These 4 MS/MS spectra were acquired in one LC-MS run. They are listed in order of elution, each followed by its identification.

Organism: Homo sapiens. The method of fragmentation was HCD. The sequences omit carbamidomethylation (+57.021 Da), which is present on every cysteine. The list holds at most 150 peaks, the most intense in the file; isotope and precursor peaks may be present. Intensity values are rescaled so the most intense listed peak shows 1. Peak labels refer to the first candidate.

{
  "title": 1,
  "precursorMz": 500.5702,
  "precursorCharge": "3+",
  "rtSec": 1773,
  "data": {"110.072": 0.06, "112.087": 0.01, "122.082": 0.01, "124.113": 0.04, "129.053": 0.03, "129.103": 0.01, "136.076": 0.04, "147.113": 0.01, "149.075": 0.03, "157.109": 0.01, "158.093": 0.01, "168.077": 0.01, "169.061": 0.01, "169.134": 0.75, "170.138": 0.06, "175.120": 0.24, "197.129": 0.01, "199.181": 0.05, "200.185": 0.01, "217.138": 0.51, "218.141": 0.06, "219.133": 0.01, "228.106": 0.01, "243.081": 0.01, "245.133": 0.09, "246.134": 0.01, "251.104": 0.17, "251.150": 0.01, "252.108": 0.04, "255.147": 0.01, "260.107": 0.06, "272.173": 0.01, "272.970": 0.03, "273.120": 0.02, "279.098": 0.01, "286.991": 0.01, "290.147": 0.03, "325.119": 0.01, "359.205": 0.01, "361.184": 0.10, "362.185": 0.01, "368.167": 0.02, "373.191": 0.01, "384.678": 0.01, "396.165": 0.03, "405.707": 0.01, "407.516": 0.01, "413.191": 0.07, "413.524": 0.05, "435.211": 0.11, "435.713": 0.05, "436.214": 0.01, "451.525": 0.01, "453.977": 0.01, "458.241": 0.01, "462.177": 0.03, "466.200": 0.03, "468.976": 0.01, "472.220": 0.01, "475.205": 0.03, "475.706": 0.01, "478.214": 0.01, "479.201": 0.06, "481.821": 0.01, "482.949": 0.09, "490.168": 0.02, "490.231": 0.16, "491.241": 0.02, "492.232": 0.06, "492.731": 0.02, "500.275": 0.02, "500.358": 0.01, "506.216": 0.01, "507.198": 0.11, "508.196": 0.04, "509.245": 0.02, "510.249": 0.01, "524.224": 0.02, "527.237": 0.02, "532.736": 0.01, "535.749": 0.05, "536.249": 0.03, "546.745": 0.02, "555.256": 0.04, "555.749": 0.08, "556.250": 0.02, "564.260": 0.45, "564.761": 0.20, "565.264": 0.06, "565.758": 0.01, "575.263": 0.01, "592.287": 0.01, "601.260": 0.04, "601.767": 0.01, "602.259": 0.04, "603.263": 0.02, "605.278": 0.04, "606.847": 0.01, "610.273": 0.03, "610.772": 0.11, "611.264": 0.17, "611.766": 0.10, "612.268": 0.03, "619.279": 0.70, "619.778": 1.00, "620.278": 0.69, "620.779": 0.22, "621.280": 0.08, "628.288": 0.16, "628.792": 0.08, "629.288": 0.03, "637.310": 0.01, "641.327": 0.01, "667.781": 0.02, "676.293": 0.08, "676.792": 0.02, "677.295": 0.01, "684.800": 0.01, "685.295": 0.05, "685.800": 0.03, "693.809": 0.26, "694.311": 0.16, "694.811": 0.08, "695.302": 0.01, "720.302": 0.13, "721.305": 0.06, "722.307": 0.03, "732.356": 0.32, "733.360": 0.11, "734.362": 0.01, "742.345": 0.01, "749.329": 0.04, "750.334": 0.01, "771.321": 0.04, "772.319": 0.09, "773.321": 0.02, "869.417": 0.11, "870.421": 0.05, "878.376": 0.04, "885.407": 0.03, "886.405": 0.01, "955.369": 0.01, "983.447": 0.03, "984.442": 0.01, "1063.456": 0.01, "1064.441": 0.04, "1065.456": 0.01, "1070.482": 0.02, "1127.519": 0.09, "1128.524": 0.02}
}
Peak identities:
mz,ion
175.120,y1+ +R
290.147,y2+ +D
361.184,y3+ +A
490.231,y4+ +E
732.356,y6+ +LE
869.417,y7+ +H
435.211,y7++
492.232,y8++ +N
1070.482,y9+ +S
535.749,y9++
1127.519,y10+ +G
564.260,y10++
628.288,y11++ +Q
693.809,y12++ +M
245.133,b2+ +LM
373.191,b3+ +Q
384.678,b7++
157.109,y1-H2O+
158.093,y1-NH3+
273.120,y2-NH3+
472.220,y4-H2O+
601.260,y5-H2O+
527.237,y9-NH3++
555.256,y10-H2O++
555.749,y10-NH3++
619.778,y11-NH3++
684.800,y12-H2O++
685.295,y12-NH3++
413.191,b4-NH3+
217.138,a2+
251.150,int. HL
252.108,int. NH
260.107,int. MQ
396.165,int. GSNH
110.072,imm. H
112.087,imm. R-NH3
218.141,a2+ iso1
246.134,b2+ iso1
362.185,y3+ iso1
435.713,y7++ iso1
436.214,y7++ iso2
492.731,y8++ iso1
536.249,y9++ iso1
556.250,y10-NH3++ iso1
564.761,y10++ iso1
565.264,y10++ iso2
620.278,y11-NH3++ iso1
620.779,y11-NH3++ iso2
621.280,y11-NH3++ iso3
628.792,y11++ iso1
629.288,y11++ iso2
685.800,y12-NH3++ iso1
694.311,y12++ iso1
694.811,y12++ iso2
733.360,y6+ iso1
734.362,y6+ iso2
870.421,y7+ iso1
1128.524,y10+ iso1
Candidate: LMQGSNHLEEADR
Probability: 99%
Modified residues: none; From protein: Archaemetzincin-2 (AMZ2, Q86W34); Order taken from the database: L8-E9

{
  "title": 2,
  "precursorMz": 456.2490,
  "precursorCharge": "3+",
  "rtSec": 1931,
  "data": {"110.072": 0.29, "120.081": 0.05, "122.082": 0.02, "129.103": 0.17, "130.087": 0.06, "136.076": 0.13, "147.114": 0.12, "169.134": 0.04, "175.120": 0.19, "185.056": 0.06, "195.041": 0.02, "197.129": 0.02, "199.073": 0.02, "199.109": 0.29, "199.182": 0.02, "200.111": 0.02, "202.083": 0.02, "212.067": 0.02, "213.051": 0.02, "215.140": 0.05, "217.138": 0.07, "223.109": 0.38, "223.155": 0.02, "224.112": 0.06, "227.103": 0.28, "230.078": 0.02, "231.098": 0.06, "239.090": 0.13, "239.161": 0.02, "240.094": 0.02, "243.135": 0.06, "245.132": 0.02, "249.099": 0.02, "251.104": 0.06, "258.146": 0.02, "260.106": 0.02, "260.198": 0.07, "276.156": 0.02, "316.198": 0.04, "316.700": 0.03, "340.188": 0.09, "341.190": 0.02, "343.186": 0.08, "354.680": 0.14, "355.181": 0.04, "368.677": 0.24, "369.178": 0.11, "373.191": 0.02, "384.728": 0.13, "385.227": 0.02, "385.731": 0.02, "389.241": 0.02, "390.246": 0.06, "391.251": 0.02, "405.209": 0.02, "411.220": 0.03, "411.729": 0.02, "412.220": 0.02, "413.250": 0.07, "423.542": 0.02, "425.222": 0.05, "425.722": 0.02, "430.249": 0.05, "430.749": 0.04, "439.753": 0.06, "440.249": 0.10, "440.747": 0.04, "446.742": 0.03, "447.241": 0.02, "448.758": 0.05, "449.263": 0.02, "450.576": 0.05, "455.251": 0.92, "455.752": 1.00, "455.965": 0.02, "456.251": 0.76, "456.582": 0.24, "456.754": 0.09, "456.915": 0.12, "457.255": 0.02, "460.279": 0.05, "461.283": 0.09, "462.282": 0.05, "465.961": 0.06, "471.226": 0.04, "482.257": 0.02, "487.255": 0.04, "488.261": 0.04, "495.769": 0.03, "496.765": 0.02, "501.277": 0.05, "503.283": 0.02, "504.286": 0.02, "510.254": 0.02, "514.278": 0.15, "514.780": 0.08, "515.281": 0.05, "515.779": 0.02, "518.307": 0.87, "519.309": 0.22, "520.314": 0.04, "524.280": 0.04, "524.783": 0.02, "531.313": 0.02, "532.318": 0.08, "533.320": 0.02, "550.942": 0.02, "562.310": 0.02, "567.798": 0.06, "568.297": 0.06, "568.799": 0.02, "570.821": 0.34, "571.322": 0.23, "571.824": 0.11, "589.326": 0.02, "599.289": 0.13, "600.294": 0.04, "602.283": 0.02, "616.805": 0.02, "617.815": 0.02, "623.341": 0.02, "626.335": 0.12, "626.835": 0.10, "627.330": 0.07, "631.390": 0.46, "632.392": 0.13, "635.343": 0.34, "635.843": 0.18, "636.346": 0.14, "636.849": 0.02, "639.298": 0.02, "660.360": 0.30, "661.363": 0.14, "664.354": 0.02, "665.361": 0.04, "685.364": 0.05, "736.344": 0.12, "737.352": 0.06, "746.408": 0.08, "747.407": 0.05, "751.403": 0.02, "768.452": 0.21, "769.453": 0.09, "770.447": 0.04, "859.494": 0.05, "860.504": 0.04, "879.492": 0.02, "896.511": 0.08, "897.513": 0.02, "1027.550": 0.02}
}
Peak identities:
mz,ion
175.120,y1+ +R
390.246,y3+ +SK
461.283,y4+ +A
518.307,y5+ +G
631.390,y6+ +L
316.198,y6++
768.452,y7+ +H
384.728,y7++
896.511,y8+ +Q
448.758,y8++
1027.550,y9+ +M
514.278,y9++
343.186,y9+++
570.821,y10++ +L
635.343,y11++ +E
227.103,b2+ +PE
340.188,b3+ +L
471.226,b4+ +M
599.289,b5+ +Q
736.344,b6+ +H
368.677,b6++
425.222,b7++ +L
501.277,y5-NH3+
439.753,y8-H2O++
440.249,y8-NH3++
562.310,y10-NH3++
626.335,y11-H2O++
199.109,a2+
450.576,p-NH3+++
456.251,p+++
215.140,int. EL-CO
217.138,int. LM-CO
243.135,int. EL
245.132,int. LM
260.106,int. MQ
373.191,int. LMQ
510.254,int. LMQH
110.072,imm. H
200.111,a2+ iso1
316.700,y6++ iso1
341.190,b3+ iso1
369.178,b6++ iso1
385.227,y7++ iso1
391.251,y3+ iso1
425.722,b7++ iso1
440.747,y8-NH3++ iso1
449.263,y8++ iso1
456.582,p+++ iso1
456.915,p+++ iso2
514.780,y9++ iso1
515.281,y9++ iso2
515.779,y9++ iso3
519.309,y5+ iso1
520.314,y5+ iso2
571.322,y10++ iso1
571.824,y10++ iso2
600.294,b5+ iso1
626.835,y11-H2O++ iso1
632.392,y6+ iso1
635.843,y11++ iso1
636.346,y11++ iso2
636.849,y11++ iso3
737.352,b6+ iso1
769.453,y7+ iso1
897.513,y8+ iso1
Candidate: PELMQHLGASKR
Probability: 99%
Modified residues: none; From protein: GTP cyclohydrolase 1 feedback regulatory protein (GCHFR, P30047); Order taken from the database: S10-K11

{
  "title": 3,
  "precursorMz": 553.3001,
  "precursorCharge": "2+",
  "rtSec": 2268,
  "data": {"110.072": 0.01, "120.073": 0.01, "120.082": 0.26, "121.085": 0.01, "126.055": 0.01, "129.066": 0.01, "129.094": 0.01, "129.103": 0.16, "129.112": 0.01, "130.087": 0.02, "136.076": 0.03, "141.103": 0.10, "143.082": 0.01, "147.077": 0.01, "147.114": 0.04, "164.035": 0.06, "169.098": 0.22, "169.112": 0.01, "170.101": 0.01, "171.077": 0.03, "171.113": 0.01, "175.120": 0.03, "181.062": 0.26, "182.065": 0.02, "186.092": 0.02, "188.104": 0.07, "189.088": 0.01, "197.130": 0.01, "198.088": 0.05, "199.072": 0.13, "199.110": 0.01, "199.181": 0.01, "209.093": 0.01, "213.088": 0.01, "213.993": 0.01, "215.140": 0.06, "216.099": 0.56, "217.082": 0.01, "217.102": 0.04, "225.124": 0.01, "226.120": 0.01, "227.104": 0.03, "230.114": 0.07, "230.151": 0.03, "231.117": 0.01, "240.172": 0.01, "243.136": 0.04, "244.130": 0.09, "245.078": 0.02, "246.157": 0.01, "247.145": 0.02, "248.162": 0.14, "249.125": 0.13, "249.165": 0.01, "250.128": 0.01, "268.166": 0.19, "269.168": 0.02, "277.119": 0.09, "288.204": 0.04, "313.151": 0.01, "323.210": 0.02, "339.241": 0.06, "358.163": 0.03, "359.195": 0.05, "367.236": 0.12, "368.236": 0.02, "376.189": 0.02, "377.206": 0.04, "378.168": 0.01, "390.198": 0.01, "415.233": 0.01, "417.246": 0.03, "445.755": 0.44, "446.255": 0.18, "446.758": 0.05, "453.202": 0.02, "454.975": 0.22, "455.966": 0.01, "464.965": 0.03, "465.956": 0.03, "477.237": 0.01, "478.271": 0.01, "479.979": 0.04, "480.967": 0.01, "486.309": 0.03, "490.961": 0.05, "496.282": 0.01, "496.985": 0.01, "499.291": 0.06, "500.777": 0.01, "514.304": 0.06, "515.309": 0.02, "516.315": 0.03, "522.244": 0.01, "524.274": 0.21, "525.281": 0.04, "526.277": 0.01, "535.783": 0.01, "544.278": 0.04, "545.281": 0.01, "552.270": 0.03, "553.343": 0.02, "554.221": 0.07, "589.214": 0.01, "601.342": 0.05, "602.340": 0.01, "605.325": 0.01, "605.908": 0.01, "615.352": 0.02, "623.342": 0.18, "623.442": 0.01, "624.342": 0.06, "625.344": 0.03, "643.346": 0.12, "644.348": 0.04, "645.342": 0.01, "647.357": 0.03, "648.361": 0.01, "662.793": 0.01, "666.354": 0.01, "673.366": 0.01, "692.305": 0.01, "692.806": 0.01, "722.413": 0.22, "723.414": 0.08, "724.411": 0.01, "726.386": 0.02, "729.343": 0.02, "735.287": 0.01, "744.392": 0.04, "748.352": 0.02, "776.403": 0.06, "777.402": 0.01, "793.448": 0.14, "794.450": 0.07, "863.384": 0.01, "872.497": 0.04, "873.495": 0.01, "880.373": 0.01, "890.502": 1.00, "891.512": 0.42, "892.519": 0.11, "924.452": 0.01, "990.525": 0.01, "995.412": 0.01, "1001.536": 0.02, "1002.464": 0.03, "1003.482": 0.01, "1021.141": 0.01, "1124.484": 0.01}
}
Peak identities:
mz,ion
147.114,y1+ +K
248.162,y2+ +T
377.206,y3+ +Q[Deamidated]
524.274,y4+ +F
623.342,y5+ +V
722.413,y6+ +V
793.448,y7+ +A
890.502,y8+ +P
445.755,y8++
216.099,b2+ +SQ
313.151,b3+ +P
129.103,y1-H2O+
130.087,y1-NH3+
230.151,y2-H2O+
359.195,y3-H2O+
872.497,y8-H2O+
1001.536,y9-NH3+
500.777,y9-H2O++
198.088,b2-H2O+
199.072,b2-NH3+
188.104,a2+
141.103,int. PA-CO
169.098,int. PA
171.113,int. AV
226.120,int. QP
247.145,int. VF
249.125,int. FQ[Deamidated]-CO
268.166,int. PAV
277.119,int. FQ[Deamidated]
367.236,int. PAVV
376.189,int. VFQ[Deamidated]
378.168,int. FQ[Deamidated]T
477.237,int. VFQ[Deamidated]T
514.304,int. PAVVF
643.346,int. PAVVFQ[Deamidated]
120.082,imm. F
121.085,imm. F iso1
170.101,int. PA iso1
217.102,b2+ iso1
249.165,y2+ iso1
250.128,int. FQ[Deamidated]-CO iso1
269.168,int. PAV iso1
368.236,int. PAVV iso1
446.255,y8++ iso1
446.758,y8++ iso2
515.309,int. PAVVF iso1
525.281,y4+ iso1
624.342,y5+ iso1
625.344,y5+ iso2
644.348,int. PAVVFQ[Deamidated] iso1
723.414,y6+ iso1
724.411,y6+ iso2
794.450,y7+ iso1
873.495,y8-H2O+ iso1
891.512,y8+ iso1
892.519,y8+ iso2
Candidate: SQPAVVFQ[Deamidated]TK
Probability: 99%
Modified residues: deamidation on Q8; Order taken from the database: S1-Q2

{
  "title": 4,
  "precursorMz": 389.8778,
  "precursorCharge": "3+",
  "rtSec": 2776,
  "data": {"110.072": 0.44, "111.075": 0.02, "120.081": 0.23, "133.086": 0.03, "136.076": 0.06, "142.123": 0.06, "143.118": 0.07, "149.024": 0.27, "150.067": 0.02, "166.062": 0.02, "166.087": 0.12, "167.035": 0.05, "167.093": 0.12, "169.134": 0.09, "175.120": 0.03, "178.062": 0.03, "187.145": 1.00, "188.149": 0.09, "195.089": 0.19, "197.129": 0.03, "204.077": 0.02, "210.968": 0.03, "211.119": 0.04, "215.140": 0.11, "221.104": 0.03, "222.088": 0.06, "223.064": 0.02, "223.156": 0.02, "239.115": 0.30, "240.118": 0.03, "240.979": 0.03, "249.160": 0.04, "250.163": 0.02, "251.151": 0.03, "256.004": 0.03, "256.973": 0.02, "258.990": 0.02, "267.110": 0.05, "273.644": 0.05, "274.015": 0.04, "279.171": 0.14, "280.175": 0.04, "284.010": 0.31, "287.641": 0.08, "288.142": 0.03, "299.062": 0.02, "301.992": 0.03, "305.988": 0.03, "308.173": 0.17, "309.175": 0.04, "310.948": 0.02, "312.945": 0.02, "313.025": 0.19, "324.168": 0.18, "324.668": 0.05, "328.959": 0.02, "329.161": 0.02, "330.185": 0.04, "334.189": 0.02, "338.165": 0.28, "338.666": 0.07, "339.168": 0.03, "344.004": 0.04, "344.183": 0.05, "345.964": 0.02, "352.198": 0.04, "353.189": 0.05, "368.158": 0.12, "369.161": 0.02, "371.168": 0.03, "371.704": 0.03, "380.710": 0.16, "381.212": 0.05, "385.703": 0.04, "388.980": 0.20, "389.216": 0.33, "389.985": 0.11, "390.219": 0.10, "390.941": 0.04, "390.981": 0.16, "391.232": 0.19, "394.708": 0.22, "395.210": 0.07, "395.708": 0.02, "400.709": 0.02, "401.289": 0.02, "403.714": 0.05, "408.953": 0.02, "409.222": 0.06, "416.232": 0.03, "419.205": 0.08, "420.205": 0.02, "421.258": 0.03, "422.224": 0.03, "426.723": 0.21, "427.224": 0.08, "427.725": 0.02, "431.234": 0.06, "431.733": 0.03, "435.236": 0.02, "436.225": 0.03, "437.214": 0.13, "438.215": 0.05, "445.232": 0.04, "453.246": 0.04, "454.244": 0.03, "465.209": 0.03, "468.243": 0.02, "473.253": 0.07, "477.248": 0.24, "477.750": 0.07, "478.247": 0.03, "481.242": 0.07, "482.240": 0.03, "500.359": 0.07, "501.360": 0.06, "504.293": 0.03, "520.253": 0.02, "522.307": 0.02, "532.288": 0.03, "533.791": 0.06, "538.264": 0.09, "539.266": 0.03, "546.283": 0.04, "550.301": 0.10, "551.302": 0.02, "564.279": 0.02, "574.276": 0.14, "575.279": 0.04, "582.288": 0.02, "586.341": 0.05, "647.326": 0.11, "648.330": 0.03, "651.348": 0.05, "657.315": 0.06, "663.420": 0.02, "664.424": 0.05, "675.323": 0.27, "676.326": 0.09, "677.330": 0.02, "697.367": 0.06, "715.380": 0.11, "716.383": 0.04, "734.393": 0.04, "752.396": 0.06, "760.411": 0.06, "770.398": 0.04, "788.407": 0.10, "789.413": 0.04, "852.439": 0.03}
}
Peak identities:
mz,ion
166.087,y1+ +F
279.171,y2+ +I
416.232,y3+ +H
473.253,y4+ +G
586.341,y5+ +I
715.380,y6+ +E
852.439,y7+ +H
426.723,y7++
477.248,y8++ +T
533.791,y9++ +L
215.140,b2+ +TL
453.246,b4+ +TH
582.288,b5+ +E
752.396,b7+ +IG
445.232,b8++ +H
697.367,y6-H2O+
468.243,y8-H2O++
197.129,b2-H2O+
435.236,b4-H2O+
564.279,b5-H2O+
436.225,b8-H2O++
187.145,a2+
308.173,int. IGH
334.189,int. LTH-H2O
352.198,int. LTH
368.158,int. THE
421.258,int. IGHI
437.214,int. HEIG
481.242,int. LTHE
110.072,imm. H
120.081,imm. F
111.075,imm. H iso1
188.149,a2+ iso1
280.175,y2+ iso1
309.175,int. IGH iso1
369.161,int. THE iso1
427.224,y7++ iso1
427.725,y7++ iso2
438.215,int. HEIG iso1
477.750,y8++ iso1
478.247,y8++ iso2
716.383,y6+ iso1
Candidate: TLTHEIGHIF
Probability: 99%
Modified residues: none; From protein: Archaemetzincin-2 (AMZ2, Q86W34); Order taken from the database: none